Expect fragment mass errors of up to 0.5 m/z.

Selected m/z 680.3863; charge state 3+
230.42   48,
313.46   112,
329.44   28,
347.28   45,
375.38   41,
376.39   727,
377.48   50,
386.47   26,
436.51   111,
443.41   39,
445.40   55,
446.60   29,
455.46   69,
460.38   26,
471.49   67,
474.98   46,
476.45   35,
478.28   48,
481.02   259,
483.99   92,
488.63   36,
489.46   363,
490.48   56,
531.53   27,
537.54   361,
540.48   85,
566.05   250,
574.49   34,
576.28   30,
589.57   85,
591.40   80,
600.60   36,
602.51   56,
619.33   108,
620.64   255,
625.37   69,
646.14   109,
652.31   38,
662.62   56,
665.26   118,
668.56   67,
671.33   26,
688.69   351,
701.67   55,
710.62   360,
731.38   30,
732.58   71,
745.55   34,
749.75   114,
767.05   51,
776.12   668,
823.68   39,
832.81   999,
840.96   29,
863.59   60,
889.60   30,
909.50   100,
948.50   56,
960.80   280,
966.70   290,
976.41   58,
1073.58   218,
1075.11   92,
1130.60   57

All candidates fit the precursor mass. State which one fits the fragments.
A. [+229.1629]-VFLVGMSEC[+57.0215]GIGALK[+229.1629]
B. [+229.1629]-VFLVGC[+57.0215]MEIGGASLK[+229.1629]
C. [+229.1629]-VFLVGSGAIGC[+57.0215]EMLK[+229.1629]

The answer is [+229.1629]-VFLVGSGAIGC[+57.0215]EMLK[+229.1629], option C.

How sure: very high
Peak assignments: 376.39 y1 | 489.46 y2 | 620.64 y3 | 749.75 y4 | 909.50 y5 | 455.46 y5^2 | 966.70 y6 | 483.99 y6^2 | 540.48 y7^2 | 576.28 y8^2 | 329.44 b1 | 476.45 b2 | 589.57 b3 | 688.69 b4 | 745.55 b5 | 889.60 b7 | 960.80 b8 | 481.02 b8^2 | 537.54 b9^2 | 566.05 b10^2 | 646.14 b11^2 | 710.62 b12^2 | 776.12 b13^2 | 471.49 y2-18 | 732.58 y4-17 | 436.51 b7-18^2 | 832.81 b14^2 or b6 | 377.48 y1 13C | 490.48 y2 13C